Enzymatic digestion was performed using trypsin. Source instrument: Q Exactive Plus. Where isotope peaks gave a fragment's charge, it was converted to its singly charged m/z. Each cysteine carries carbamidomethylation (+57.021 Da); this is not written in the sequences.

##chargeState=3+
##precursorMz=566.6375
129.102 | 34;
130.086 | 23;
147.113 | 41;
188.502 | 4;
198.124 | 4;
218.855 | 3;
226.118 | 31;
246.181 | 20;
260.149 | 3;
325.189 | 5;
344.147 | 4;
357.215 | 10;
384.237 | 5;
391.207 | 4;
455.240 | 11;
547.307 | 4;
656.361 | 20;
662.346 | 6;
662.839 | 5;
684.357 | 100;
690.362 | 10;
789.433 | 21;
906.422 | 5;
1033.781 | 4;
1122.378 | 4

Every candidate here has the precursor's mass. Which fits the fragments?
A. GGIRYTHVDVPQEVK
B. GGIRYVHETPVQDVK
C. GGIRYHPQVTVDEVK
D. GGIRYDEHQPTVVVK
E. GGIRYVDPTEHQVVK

GGIRYHPQVTVDEVK (C). Count of matched b and y ions: 5 for A, 4 for B, 10 for C, 4 for D and 4 for E.

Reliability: 0.99
Interpreted peaks:
147.11	y1 +K
246.18	y2 +V
690.36	y6
789.43	y7 +V
384.24	b4
547.31	b5 +Y
684.36	b6 +H
391.21	b7++ +P
455.24	b8++ +Q
662.35	b12++
129.10	y1-H2O
130.09	y1-NH3
357.22	y3-H2O
656.36	a6
198.12	PQ-CO internal
226.12	PQ internal
325.19	PQV internal
344.15	VDE internal